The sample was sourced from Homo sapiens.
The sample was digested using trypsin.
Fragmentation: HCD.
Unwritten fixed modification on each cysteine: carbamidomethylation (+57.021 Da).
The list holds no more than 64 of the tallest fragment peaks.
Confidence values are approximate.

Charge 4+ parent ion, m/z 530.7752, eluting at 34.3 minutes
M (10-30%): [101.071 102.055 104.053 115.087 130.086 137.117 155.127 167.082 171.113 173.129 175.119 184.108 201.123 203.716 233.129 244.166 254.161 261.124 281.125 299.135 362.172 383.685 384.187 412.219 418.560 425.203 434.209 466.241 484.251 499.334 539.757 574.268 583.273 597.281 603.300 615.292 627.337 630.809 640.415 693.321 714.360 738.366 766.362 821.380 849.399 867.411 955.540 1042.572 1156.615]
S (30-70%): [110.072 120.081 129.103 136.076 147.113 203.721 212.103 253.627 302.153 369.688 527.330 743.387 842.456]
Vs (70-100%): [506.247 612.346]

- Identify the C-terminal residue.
  Lysine (K).

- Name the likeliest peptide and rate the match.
  PRHDPYTPNSLVMPRPDK, near certain, 99%

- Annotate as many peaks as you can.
  104.053 immonium M; 110.072 immonium H; 129.103 y1-H2O; 130.086 y1-NH3; 136.076 immonium Y; 147.113 y1; 173.129 internal-SL-CO; 184.108 internal-PN-CO; 201.123 internal-SL; 212.103 internal-PN; 233.129 internal-PY-CO; 253.627 b4(2+); 254.161 b2; 261.124 internal-PY; 281.125 internal-PNS-H2O; 299.135 internal-PNS; 302.153 b5(2+); 362.172 internal-PYT; 383.685 b6(2+); 412.219 internal-PNSL; 418.560 y11(3+); 425.203 b7-H2O(2+); 434.209 b7(2+); 466.241 internal-PRPD; 506.247 b4; 539.757 b9(2+); 574.268 b10-H2O(2+); 583.273 b10(2+); 603.300 b5; 612.346 y5; 627.337 y11(2+); 630.809 b11-H2O(2+); 738.366 a6; 743.387 y6; 766.362 b6; 842.456 y7; 849.399 b7-H2O; 867.411 b7; 955.540 y8; 1042.572 y9; 1156.615 y10

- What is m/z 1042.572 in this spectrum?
  m/z 1042.572, ion y9, the last 9 residues (SLVMPRPDK), charge 1+.